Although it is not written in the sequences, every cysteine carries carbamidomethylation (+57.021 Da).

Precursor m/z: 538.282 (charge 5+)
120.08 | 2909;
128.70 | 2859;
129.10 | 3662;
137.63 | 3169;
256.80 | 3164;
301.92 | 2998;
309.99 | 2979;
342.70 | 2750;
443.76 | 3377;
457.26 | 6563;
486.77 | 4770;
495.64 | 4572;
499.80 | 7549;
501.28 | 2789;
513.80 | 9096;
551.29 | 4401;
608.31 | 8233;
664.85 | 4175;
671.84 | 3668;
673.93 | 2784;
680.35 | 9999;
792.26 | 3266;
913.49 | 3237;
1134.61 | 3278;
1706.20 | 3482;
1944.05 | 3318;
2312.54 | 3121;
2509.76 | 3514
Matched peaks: {"486.77": "y8(2+)", "551.29": "y9(2+)", "608.31": "y10(2+)", "664.85": "y11(2+)", "457.26": "b8(2+)", "513.80": "b9(2+)", "680.35": "b12(2+)", "671.84": "b12-17(2+)", "120.08": "imm(F)"}
Candidates:
1) KIGTRVEEIMSDLNEIDRLTAHF (good)
Chemical formula: C116H191N33O38S
Bonds covered: 6 of 22
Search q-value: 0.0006
Source protein: Cleavage and polyadenylation specificity factor subunit 1 (LOC113499249, A0A7E5W4M1)
Residues: 1441-1463
Organism: Trichoplusia ni
Stretches of unproven order: K1-E8, M10-D12, I16-F23

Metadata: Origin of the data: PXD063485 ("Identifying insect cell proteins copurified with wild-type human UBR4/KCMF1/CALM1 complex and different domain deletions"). Taxon: Trichoplusia ni. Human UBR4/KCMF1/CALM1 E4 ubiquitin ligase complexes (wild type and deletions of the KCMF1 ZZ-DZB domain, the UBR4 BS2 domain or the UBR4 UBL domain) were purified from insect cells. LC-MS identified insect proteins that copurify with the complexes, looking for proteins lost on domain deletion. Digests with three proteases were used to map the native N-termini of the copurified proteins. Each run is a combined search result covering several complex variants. Peptides were produced with trypsin as the protease. Fragmentation: HCD; instrument: Orbitrap Exploris 480.